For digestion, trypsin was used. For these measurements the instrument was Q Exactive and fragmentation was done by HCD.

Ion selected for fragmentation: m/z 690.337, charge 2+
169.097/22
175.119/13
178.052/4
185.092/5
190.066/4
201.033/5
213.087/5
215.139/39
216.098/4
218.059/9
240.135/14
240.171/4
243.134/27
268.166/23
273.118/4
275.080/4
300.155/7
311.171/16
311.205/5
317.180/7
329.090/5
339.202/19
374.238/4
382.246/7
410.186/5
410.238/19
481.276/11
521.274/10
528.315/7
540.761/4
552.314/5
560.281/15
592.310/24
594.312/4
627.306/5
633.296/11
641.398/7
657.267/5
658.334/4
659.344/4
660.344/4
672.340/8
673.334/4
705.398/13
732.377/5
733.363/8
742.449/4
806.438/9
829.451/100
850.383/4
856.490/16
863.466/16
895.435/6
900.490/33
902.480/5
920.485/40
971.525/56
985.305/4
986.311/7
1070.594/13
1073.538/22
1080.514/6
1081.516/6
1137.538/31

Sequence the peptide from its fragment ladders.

A precursor at m/z 690.337 with charge 2+ means a neutral mass of 1378.659 Da.

The y series is read from the C-terminus and starts from water plus a proton (19.018):
y? 374.238: +355.220 = a stretch of undetermined residues
y? 521.274: +147.036 = M(+15.99)
y? 592.310: +71.036 = A
y? 705.398: +113.088 = L/I
y? 806.438: +101.040 = T
y? 863.466: +57.028 = G
y? 920.485: +57.019 = G
y? 1080.514: +160.029 = C(+57.02)
y? 1137.538: +57.024 = G
What remains between the final y ion and the whole peptide (MH+)? 242.13 = perhaps E + L/I, or K + N (order unknown)

Start at 1.007 (a proton) and follow the b series from the N-terminus:
b2 243.134: +242.127 = perhaps E + L/I, or K + N (order unknown)
b3 300.155: +57.021 = G

Combined: {242.127}GC(+57.02)GGTLAM(+15.99){355.220}. These steps give only the mass of each gap. Read L as L or I.

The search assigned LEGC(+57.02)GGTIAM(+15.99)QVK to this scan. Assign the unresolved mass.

242.127 = LE (calculated 242.127)
355.220 = QVK (calculated 355.222)
Calculated mass 1378.658 Da; observed 1378.659 Da.

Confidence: confident
Explained peaks:
| m/z | ion |
|---|---|
| 920.485 | y9 |
| 215.139 | a2 |
| 1137.538 | y11 |
| 243.134 | b2 |
| 592.310 | y5 |
| 1073.538 | y11-CH4SO |
| 856.490 | y9-CH4SO |
| 863.466 | y8 |
| 705.398 | y6 |
| 521.274 | y4 |
| 806.438 | y7 |
| 300.155 | b3 |
| 528.315 | y5-CH4SO |
| 641.398 | y6-CH4SO |
| 1081.516 | y10 13C |
| 1080.514 | y10 |
| 657.267 | b7-H2O |
| 902.480 | y9-H2O |
| 275.080 | internal-GC(+57.02)G |
| 742.449 | y7-CH4SO |
| 216.098 | internal-GGT |
| 540.761 | y10^2+ |
| 374.238 | y3 |
| 658.334 | prec-CH4SO^2+ |